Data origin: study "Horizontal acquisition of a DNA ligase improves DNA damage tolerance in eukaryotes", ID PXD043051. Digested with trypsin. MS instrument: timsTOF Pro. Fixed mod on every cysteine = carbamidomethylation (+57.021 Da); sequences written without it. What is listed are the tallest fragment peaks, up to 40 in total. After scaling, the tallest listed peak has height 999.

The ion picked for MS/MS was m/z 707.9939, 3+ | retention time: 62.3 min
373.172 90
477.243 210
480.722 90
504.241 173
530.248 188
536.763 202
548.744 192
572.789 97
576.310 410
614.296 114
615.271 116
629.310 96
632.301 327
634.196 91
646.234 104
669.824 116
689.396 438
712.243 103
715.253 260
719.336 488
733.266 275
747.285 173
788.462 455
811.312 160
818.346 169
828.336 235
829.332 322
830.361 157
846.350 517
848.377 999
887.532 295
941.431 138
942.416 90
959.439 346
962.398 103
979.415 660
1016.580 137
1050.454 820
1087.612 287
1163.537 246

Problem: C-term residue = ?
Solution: Lysine, symbol K.

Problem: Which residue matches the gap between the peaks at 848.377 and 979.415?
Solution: The interval measures 131.038 and matches methionine (M), residue mass 131.040.

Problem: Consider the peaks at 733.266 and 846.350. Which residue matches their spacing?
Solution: The interval measures 113.084 and matches leucine or isoleucine (L/I), residue mass 113.084.

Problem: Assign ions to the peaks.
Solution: 504.241 y(4), 632.301 y(5) +Q, 719.336 y(6) +S, 848.377 y(7) +E, 979.415 y(8) +M, 1050.454 y(9) +A, 1163.537 y(10) +I, 646.234 b(6), 733.266 b(7) +S, 846.350 b(8) +I, 959.439 b(9) +I, 373.172 y(3)-NH3, 614.296 y(5)-H2O, 615.271 y(5)-NH3, 830.361 y(7)-H2O, 962.398 y(8)-NH3, 715.253 b(7)-H2O, 828.336 b(8)-H2O, 829.332 b(8)-NH3, 941.431 b(9)-H2O, 942.416 b(9)-NH3

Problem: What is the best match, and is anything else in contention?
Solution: VNDDSDSIIIAMESQNQDK (confidence 99%)
Probable co-eluting peptide: TDIAEVVLVGGSTR [z=2] - 477.243 y(5), 530.248 b(5), 576.310 y(6), 689.396 y(7), 788.462 y(8), 887.532 y(9), 1016.580 y(10), 1087.612 y(11)